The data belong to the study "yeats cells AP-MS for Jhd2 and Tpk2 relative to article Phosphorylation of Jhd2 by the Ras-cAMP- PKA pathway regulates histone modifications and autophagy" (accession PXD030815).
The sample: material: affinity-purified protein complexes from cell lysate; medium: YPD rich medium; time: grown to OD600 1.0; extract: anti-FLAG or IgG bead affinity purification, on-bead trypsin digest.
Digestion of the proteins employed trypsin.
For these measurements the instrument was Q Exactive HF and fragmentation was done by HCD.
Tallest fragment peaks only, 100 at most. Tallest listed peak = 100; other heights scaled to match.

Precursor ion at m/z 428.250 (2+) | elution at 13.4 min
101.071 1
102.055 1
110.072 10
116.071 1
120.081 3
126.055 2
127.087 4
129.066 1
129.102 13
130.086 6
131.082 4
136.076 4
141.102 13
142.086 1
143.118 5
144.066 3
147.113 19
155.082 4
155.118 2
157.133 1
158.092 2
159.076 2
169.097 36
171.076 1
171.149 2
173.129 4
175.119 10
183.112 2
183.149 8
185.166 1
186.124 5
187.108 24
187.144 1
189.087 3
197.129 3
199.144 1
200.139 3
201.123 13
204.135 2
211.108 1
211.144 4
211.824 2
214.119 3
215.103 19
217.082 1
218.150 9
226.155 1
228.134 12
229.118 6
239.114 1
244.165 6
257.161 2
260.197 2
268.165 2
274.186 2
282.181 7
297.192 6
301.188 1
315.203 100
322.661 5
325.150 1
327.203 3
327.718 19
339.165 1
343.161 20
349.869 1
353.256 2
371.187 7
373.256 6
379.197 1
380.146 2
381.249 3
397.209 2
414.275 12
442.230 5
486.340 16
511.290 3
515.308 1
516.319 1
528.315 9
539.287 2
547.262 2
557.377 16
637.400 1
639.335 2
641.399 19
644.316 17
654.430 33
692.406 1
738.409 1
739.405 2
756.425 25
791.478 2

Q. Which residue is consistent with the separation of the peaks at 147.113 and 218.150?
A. Subtraction gives 71.037, which matches the residue mass of alanine (A) (71.037).

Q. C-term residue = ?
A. Lysine (K).

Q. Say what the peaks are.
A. y1-H2O (129.10) | y1-NH3 (130.09) | PA-CO internal (141.10) | y1 (147.11) | PA internal (169.10) | NV-CO internal (186.12) | a2 (187.11) | VP internal (197.13) | y2-H2O (200.14) | y2-NH3 (201.12) | NV internal (214.12) | b2 (215.10) | y2 (218.15) | LN internal (228.13) | DL internal (229.12) | VPA internal (268.17) | y3-H2O (297.19) | y3 (315.20) | LNV internal (327.20) | DLN internal (343.16) | y4 (414.28) | b4 (442.23) | y5-NH3 (511.29) | y5 (528.32) | y6 (641.40) | y7-H2O (738.41) | y7-NH3 (739.41) | y7 (756.43)

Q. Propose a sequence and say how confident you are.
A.
1. VDLNVPAK [0.99]

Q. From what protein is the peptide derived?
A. Pyruvate decarboxylase isozyme 2 (PDC5, P16467), residues 172 to 179 (shared; other genes: 1).